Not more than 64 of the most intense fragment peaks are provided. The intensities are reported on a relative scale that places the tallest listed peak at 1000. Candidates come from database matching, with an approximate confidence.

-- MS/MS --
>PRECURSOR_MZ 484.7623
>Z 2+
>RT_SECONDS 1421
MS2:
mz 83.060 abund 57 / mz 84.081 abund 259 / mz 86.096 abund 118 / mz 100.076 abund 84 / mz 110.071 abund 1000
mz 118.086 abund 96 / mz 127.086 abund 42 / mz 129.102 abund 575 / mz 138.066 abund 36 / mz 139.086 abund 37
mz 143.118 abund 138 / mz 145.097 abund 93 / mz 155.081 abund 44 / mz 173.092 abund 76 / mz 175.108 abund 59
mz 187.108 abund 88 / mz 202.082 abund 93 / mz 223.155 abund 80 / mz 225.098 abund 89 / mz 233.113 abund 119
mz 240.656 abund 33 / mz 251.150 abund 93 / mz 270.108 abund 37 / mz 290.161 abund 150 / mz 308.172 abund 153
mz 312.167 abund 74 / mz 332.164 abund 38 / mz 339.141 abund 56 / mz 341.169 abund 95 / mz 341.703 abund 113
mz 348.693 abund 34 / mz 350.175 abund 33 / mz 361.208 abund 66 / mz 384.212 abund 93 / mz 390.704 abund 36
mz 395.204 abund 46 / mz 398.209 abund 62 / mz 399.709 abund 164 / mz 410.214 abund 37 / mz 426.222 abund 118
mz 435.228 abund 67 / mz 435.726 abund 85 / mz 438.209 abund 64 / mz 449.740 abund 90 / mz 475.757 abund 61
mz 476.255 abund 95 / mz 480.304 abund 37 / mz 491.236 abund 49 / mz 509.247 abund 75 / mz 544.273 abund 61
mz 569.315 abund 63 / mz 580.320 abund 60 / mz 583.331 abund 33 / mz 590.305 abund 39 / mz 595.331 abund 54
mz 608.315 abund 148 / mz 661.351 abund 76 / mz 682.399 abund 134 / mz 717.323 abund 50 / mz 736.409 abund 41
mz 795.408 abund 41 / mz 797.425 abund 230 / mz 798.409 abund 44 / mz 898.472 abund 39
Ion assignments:
y1: 118.086
y2: 233.113
y3: 361.208
y6: 661.351
y7: 798.409
y7^2+: 399.709
b3: 308.172
b4: 395.204
b5: 509.247
b6: 608.315
b7: 736.409
b8^2+: 426.222
y1-18: 100.076
y7-18^2+: 390.704
b3-18: 290.161
b5-18: 491.236
b6-18: 590.305
a2: 143.118
a6: 580.320
precursor-18^2+: 475.757
internal-SN: 202.082
internal-LH-28: 223.155
internal-HS: 225.098
internal-LH: 251.150
internal-HSN: 339.141
internal-HSNV: 438.209
immonium K-17: 84.081
immonium L/I: 86.096
immonium H: 110.071
Proposed sequence: GLHSNVKDV [very high]
Molecular formula: C41H69N13O14 | Monoisotopic mass: 967.5087 Da | Bond coverage: 7 of 8 | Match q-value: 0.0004 | Protein: Phosphofurin acidic cluster sorting protein 1 (PACS1, Q6VY07) | Position in protein: 233-241 | Taxon: Homo sapiens | Observed mass: 967.510 Da | Order not fixed by the main ion series: G1-L2
Probably mixed in: ATDIRTHGV [z=2] - b2 173.092, y2 175.108, y3 312.167, y5 569.315, y6 682.399, b7 795.408, y7 797.425, y8 898.472

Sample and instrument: The analysed material came from Homo sapiens. The sample: run type: fraction series; strain: SK-N-MC expressing HLA-A*02:01; material: cells; health: Ewing sarcoma; treatment: interferon gamma; dose: 100 IU/mL; time: 24 h; extract: HLA class I peptides (bb7.2 immunoprecipitation); fraction: 10. The experiment did not involve protease digestion of the sample. Data were collected with HCD fragmentation on Orbitrap Fusion.